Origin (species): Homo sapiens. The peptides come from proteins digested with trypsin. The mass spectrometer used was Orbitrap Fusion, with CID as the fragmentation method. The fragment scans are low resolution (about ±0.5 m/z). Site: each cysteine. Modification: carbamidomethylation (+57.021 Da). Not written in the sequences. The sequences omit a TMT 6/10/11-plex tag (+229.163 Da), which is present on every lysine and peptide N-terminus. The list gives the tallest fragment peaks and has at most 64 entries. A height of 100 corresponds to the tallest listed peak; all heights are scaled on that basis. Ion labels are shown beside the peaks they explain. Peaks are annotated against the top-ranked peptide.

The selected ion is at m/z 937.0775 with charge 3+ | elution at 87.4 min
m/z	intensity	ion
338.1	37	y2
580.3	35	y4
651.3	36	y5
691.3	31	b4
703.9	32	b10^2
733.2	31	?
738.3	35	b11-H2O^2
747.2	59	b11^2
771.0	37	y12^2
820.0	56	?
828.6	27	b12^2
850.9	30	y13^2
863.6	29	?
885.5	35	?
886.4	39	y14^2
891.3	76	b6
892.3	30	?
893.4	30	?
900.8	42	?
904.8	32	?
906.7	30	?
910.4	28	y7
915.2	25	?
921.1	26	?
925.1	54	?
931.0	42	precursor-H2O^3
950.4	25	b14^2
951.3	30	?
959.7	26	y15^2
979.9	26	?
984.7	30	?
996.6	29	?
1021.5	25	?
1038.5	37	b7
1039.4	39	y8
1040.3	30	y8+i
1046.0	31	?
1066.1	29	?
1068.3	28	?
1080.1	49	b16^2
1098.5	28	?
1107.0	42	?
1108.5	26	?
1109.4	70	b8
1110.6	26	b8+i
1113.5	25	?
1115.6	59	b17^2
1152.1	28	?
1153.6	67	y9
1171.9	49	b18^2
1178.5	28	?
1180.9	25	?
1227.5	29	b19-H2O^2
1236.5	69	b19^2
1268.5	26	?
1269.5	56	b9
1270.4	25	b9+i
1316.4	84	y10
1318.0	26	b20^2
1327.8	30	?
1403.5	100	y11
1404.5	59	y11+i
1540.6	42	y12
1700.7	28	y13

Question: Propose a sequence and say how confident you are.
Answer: ACTEAEFACHSYNECVALEYR, probability 0.99

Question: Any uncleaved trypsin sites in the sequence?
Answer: There are none.